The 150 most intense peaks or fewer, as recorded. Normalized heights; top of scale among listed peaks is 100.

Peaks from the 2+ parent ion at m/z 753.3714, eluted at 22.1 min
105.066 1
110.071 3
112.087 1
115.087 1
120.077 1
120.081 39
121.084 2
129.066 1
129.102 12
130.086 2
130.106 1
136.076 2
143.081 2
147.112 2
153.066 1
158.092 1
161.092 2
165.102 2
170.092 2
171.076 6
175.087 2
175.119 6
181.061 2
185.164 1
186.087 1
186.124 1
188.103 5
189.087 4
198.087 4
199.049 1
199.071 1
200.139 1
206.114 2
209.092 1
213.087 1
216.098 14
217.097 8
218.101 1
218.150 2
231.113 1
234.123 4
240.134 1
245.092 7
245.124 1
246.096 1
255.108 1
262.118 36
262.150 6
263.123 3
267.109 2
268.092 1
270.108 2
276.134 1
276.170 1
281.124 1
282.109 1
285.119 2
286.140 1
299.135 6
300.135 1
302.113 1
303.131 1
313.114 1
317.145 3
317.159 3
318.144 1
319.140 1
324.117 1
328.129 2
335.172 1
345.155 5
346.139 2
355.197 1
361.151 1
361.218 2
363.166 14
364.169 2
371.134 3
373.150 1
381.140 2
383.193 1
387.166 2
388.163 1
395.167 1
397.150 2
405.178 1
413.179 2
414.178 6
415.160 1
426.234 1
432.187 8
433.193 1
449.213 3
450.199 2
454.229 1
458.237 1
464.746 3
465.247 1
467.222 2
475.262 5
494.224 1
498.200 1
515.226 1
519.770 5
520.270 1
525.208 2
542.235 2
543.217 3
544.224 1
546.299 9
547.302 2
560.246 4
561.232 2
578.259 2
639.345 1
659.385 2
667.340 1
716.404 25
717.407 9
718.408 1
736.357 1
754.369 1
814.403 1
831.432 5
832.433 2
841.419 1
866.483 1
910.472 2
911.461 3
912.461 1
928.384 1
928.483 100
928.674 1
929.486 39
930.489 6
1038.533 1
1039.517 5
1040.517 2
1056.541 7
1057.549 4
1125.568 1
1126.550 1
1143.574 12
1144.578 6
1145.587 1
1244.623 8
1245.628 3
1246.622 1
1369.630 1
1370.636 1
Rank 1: FNTSQPDGLANVSR
Conf.: confident, 99%
Other candidates: none
Modifications: none
Molecular formula: C63H100N20O23
Theoretical neutral mass: 1504.7270 Da
Mass error: +0.8 ppm
Share of listed intensity explained: 80%
Cleavages seen: 12 of 13
Precursor neutral mass: 1504.728 Da
Interpreted peaks: 112.087 (Imm-R-NH3); 120.081 (Imm-F); 121.084 (Imm-F 13C); 158.092 (y1-NH3); 161.092 (TS-CO internal); 171.076 (TS-H2O internal); 175.119 (y1); 186.087 (AN internal); 188.103 (NT-CO internal); 189.087 (TS internal); 198.087 (NT-H2O internal); 213.087 (PD internal); 216.098 (NT internal); 234.123 (a2); 245.092 (b2-NH3); 245.124 (y2-NH3); 246.096 (b2-NH3 13C); 262.118 (b2); 262.150 (y2); 263.123 (b2 13C); 270.108 (PDG internal); 285.119 (NTS-H2O internal); 286.140 (DGL internal); 299.135 (TSQ-H2O internal); 300.135 (TSQ-H2O internal 13C); 303.131 (NTS internal); 317.145 (TSQ internal); 335.172 (a3); 345.155 (b3-H2O); 346.139 (b3-NH3); 361.218 (y3); 363.166 (b3); 364.169 (b3 13C); 383.193 (PDGL internal); 432.187 (b4-H2O); 433.193 (b4-H2O 13C); 450.199 (b4); 454.229 (PDGLA internal); 458.237 (y4-NH3); 464.746 (y9²⁺); 465.247 (y9²⁺ 13C); 475.262 (y4); 519.770 (y10-H2O²⁺); 520.270 (y10-H2O²⁺ 13C); 546.299 (y5); 547.302 (y5 13C); 560.246 (b5-H2O); 561.232 (b5-NH3); 578.259 (b5); 659.385 (y6); 716.404 (y7); 717.407 (y7 13C); 718.408 (y7 13C2); 814.403 (y8-NH3); 831.432 (y8); 832.433 (y8 13C); 910.472 (y9-H2O); 911.461 (y9-NH3); 912.461 (y9-NH3 13C); 928.483 (y9); 929.486 (y9 13C); 930.489 (y9 13C2); 1038.533 (y10-H2O); 1039.517 (y10-NH3); 1040.517 (y10-NH3 13C); 1056.541 (y10); 1057.549 (y10 13C); 1125.568 (y11-H2O); 1126.550 (y11-NH3); 1143.574 (y11); 1144.578 (y11 13C); 1145.587 (y11 13C2); 1244.623 (y12); 1245.628 (y12 13C); 1246.622 (y12 13C2)

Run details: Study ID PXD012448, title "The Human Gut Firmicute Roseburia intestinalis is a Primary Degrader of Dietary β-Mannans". Sample: Roseburia intestinalis L1-82. Experimental condition: strain: L1-82; genome: PRJNA30005; medium: YCFA with 0.5% glucose; time: mid-exponential phase. The digest was prepared with trypsin. Fragmentation was carried out by HCD, with Q Exactive as the instrument.